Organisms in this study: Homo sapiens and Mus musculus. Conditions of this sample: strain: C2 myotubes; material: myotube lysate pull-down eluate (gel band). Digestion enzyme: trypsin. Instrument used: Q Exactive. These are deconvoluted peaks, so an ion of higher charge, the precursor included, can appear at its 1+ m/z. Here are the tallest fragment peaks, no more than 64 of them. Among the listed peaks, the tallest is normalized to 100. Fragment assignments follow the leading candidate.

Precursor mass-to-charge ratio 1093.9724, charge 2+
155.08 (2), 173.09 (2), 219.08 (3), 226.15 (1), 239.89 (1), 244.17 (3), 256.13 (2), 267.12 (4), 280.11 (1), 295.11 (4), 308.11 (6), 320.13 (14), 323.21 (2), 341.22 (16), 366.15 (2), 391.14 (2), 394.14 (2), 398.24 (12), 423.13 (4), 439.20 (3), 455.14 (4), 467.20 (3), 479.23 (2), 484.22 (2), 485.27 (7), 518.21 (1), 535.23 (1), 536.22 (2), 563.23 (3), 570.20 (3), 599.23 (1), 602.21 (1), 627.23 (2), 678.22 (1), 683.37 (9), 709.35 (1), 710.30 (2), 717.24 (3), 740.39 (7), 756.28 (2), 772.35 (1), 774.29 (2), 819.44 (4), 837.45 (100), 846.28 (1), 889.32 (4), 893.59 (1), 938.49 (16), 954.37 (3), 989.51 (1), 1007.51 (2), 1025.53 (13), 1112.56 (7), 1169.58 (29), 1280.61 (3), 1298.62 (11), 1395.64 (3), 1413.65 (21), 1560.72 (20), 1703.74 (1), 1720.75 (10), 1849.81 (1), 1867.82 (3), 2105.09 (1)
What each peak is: 155.08 b2-H2O; 173.09 b2; 219.08 internal AM[+15.9949]; 226.15 y2-H2O; 244.17 y2; 256.13 b3-CH4SO; 267.12 internal M[+15.9949]F-CO; 280.11 internal FC[+57.0215]-CO; 295.11 internal M[+15.9949]F; 308.11 internal FC[+57.0215]; 320.13 b3; 323.21 y3-H2O; 341.22 y3; 366.15 internal AM[+15.9949]F; 398.24 y4; 423.13 internal C[+57.0215]FD; 439.20 a4; 455.14 internal M[+15.9949]FC[+57.0215]; 467.20 b4; 485.27 y5; 563.23 b5-CH4SO; 570.20 internal FC[+57.0215]FD; 599.23 a5; 602.21 internal M[+15.9949]FC[+57.0215]F; 627.23 b5; 683.37 y7; 710.30 b6-CH4SO; 740.39 y8; 756.28 b6-H2O; 772.35 y16-NH3^2; 774.29 b6; 819.44 y9-H2O; 837.45 y9; 889.32 b7; 938.49 y10; 954.37 b8-CH4SO; 1007.51 y11-H2O; 1025.53 y11; 1112.56 y12; 1169.58 y13; 1280.61 y14-H2O; 1298.62 y14; 1395.64 y15-H2O; 1413.65 y15; 1560.72 y16; 1720.75 y17; 1849.81 y18-H2O; 1867.82 y18
Match: TAM[+15.9949]FC[+57.0215]FDEGSSTPGPTSGPPK
Assignment confidence: almost certain
Elemental formula: C93H139N23O34S2
Calculated monoisotopic mass: 2185.9296 Da
Error: +0.3 ppm
Matched intensity: 93%
Protein: Synaptopodin 2-like protein (Synpo2l, Q8BWB1)
Residues: 859-879
Taxon: Mus musculus
Order not shown by the fragments: T1-A2, P15-T16, P20-K21